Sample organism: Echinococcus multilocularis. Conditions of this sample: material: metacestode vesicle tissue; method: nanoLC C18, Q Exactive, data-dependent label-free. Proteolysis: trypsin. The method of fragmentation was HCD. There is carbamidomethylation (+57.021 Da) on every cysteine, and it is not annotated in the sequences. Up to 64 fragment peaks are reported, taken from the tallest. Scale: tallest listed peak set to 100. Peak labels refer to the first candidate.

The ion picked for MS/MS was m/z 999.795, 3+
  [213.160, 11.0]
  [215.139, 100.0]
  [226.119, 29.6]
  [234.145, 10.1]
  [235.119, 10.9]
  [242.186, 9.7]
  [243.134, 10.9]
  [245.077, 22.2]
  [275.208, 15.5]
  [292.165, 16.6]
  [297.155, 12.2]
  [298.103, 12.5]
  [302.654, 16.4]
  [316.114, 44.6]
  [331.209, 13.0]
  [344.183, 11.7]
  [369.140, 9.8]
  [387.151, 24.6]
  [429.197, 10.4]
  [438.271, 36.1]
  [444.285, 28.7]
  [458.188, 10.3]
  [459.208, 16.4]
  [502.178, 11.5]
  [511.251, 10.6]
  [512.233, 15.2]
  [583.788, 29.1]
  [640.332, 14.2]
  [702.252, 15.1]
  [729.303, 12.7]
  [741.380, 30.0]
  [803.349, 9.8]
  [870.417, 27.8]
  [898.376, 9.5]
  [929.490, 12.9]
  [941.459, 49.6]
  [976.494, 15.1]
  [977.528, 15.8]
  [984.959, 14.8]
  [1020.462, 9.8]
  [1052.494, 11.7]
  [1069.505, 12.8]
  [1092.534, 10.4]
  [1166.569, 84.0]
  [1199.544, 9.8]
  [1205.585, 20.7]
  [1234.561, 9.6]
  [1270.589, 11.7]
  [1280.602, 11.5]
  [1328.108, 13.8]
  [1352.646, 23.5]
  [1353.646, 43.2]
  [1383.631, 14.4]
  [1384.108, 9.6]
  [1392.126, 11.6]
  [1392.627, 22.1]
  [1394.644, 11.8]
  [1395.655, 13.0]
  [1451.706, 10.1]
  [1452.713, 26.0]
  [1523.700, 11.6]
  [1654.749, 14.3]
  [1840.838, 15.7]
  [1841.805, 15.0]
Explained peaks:
215.139: b2
226.119: internal PQ
242.186: internal IK
243.134: internal IE
245.077: internal ED
275.208: y2
292.165: internal YK
297.155: internal PQA
298.103: internal EDA-H2O
316.114: internal EDA
344.183: b3
387.151: internal EDAA
429.197: internal IEDA
438.271: y3
459.208: b4
512.233: b5-H2O
583.788: y10(2+)
640.332: y5
741.380: y6
870.417: y7
898.376: b9-H2O
941.459: y8
984.959: y16(2+)
1020.462: b18-NH3(2+)
1052.494: y9-NH3
1069.505: y9
1166.569: y10
1234.561: y21(2+)
1280.602: y11
1383.631: y24-NH3(2+)
1392.126: y24(2+)
1392.627: y24(2+)+i
1394.644: y12
1395.655: y12+i
1523.700: y13
1654.749: y14
1840.838: y15
Top hit: TIEDAADEAIKWMENNPQAETSDYKK [99%]
Mods: none
Formula: C128H197N33O48S
Theoretical neutral mass: 2996.3709 Da
Explained intensity: 67%
Measured neutral mass: 2996.363 Da
Looks chimeric with: TTSGSIVFNDCIMQLGVR (2+, m/z 999.49): y3 331.209, y10 1205.585, y11 1352.646, y12 1451.706